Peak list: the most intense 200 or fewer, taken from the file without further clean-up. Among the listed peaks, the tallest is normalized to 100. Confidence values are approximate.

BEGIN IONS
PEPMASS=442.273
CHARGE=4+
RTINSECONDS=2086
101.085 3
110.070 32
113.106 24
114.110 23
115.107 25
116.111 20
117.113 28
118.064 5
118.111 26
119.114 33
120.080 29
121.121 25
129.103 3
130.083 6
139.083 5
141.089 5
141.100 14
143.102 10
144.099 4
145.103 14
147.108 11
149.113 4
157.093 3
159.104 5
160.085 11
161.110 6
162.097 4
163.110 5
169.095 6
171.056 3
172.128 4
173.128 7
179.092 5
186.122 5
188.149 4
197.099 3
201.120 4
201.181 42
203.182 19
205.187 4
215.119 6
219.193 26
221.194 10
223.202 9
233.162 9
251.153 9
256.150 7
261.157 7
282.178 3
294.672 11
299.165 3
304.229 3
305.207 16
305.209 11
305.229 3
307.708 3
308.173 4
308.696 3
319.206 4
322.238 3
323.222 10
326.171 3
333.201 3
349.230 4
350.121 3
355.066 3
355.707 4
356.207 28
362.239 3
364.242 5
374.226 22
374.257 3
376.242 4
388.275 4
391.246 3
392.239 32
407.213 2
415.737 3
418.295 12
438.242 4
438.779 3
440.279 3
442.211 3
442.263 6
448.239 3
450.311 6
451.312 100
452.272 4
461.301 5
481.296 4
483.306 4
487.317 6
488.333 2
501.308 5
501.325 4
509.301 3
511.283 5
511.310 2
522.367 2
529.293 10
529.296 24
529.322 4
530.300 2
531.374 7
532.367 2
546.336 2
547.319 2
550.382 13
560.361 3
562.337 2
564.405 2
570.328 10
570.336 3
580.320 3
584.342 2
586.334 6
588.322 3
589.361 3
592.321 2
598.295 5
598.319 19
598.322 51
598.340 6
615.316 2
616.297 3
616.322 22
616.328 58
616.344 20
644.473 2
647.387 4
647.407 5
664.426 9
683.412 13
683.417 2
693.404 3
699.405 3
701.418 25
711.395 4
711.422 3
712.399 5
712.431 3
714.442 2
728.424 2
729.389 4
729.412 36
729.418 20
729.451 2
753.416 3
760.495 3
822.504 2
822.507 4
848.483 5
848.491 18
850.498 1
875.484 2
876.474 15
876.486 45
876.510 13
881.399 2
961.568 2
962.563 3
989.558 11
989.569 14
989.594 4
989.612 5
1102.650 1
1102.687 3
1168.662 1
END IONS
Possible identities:
  (+304.21)-SHSIFLINVK(+304.21) (prob. 99%)
Chemical formula: C68[13C]14H136N20[15N]2O20
Intensity explained: 46%
Backbone bonds with an ion: 9 of 9
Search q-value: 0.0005
From protein: Kinesin-1 heavy chain (Kif5b, Q61768)
Precursor neutral mass: 1765.063 Da
Assignments: imm H = 110.070 | reporter = 113.106 | reporter = 114.110 | reporter = 115.107 | reporter = 116.111 | reporter = 117.113 | reporter = 118.111 | reporter = 119.114 | reporter = 121.121 | b2-H2O++ = 256.150 | cleaved tag = 305.209 | b4-H2O++ = 356.207 | a1 = 364.242 | b1 = 392.239 | y1 = 451.312 | a2 = 501.308 | b2-H2O = 511.283 | b2 = 529.296 | b2 M+1 = 530.300 | y2-H2O = 532.367 | y2 = 550.382 | precursor+++ = 589.361 | b3-H2O = 598.322 | b3 = 616.328 | y3-NH3 = 647.407 | y3 = 664.426 | a4 = 701.418 | b4-H2O = 711.395 | b4 = 729.418 | y4-NH3 = 760.495 | a5 = 848.483 | b5 = 876.486 | a6 = 961.568 | b6 = 989.569 | b7 = 1102.650

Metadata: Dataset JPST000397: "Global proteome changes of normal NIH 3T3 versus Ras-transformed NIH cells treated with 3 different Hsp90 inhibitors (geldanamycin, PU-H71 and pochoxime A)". The sample was taken from Mus musculus. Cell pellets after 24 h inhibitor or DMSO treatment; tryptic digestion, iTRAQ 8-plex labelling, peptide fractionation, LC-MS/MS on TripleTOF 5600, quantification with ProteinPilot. Recorded for this sample: material: cultured fibroblast cells; time: 24 h treatment; medium: DMEM with 10% fetal bovine serum; mixed in run: normal NIH-3T3 and Ras-transformed NIH-3T3 cells treated with vehicle (DMSO), geldanamycin, PU-H71 or pochoxime A. Proteins were subjected to digestion with trypsin. Recorded on TripleTOF 5600.